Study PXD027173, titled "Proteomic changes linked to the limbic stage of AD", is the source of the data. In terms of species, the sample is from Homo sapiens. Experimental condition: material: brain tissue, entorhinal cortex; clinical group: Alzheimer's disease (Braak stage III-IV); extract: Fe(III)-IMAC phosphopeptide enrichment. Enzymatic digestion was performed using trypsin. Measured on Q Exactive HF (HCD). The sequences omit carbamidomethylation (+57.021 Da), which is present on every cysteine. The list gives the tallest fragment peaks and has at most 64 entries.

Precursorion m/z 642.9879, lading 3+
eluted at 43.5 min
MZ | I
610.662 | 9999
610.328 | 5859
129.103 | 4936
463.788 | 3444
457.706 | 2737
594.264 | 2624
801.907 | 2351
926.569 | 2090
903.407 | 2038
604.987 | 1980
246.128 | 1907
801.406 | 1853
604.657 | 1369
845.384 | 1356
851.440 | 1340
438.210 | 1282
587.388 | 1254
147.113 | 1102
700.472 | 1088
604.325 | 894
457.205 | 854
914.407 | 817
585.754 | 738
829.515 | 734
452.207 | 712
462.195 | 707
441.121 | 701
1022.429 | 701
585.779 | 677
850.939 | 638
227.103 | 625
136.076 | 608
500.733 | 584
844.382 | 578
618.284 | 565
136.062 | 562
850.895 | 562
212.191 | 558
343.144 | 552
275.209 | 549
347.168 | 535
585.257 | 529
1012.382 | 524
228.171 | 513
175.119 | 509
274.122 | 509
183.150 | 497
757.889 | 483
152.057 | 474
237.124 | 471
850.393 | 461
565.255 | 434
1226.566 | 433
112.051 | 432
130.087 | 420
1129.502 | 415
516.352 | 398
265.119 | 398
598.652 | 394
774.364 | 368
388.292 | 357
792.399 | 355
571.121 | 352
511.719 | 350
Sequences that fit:
1. KVSSSSES(ph)EPELAQLKK (prob. 0.45)
2. KVSS(ph)SSESEPELAQLKK (prob. 0.20)
3. KVSSS(ph)SESEPELAQLKK (prob. 0.15)
4. KVSSSS(ph)ESEPELAQLKK (prob. 0.15)
Positional isomers that this scan does not fully resolve.
Interpreted peaks, taking the likeliest candidate: y1-18 = 129.10; y1-17 = 130.09; y1 = 147.11; b2 = 228.17; y2 = 275.21; y3 = 388.29; b9-98^2 = 452.21; y8^2 = 463.79; b10-98^2 = 500.73; y4 = 516.35; b11-98^2 = 565.26; y5 = 587.39; precursor-98^3 = 610.33; precursor-98^3 M+1 = 610.66; y6 = 700.47; y14-98^2 = 757.89; b8-98 = 774.36; y15-98^2 = 801.41; y15-98^2 M+1 = 801.91; y7 = 829.52; y15^2 = 850.39; y15^2 M+1 = 850.90; y16-98^2 = 850.94; b9-98 = 903.41; y8 = 926.57; b11-98 = 1129.50